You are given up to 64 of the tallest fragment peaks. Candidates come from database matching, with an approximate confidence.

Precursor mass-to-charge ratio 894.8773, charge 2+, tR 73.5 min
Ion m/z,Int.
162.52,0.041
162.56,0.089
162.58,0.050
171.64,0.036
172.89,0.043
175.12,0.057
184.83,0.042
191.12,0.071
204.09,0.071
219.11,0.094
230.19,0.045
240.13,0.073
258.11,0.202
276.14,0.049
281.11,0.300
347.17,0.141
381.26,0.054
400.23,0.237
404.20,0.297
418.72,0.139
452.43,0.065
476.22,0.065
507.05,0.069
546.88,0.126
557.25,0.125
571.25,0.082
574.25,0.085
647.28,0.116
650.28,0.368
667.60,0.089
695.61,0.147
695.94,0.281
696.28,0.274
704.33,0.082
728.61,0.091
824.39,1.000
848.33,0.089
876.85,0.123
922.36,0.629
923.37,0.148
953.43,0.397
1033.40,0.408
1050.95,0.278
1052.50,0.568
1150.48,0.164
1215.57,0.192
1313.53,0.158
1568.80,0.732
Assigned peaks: 175.12 -> y1 | 400.23 -> y3 | 696.28 -> y5 | 922.36 -> y7 | 1150.48 -> y9 | 1313.53 -> y10 | 219.11 -> b2 | 347.17 -> b3 | 476.22 -> b4 | 824.39 -> y7-98 | 953.43 -> y8-98 | 1033.40 -> y8-18 | 1052.50 -> y9-98 | 1215.57 -> y10-98 | 191.12 -> a2 | 258.11 -> internal-QE | 276.14 -> internal-FQ
Assignment: AFQEYVEPEES(+79.97)PQR (prob. 99%)
Elemental formula: C75H110N19O30P; Theoretical neutral mass: 1787.7404 Da; Matched intensity: 52%; Cleavages seen: 8 of 13; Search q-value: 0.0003; Protein match: Dynein light intermediate chain (LOC113051581, A0A6P6KG37); Residues the ladder does not order: A1-F2, V6-E7, P8-E9, E10-S11, P12-Q13

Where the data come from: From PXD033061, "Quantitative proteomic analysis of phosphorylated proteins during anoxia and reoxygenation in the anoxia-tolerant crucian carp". In terms of species, the sample is from Carassius carassius. Sample details: material: brain; extract: phosphopeptides (TiO2 enrichment). Protease: trypsin. Mass spectrometer used: Q Exactive.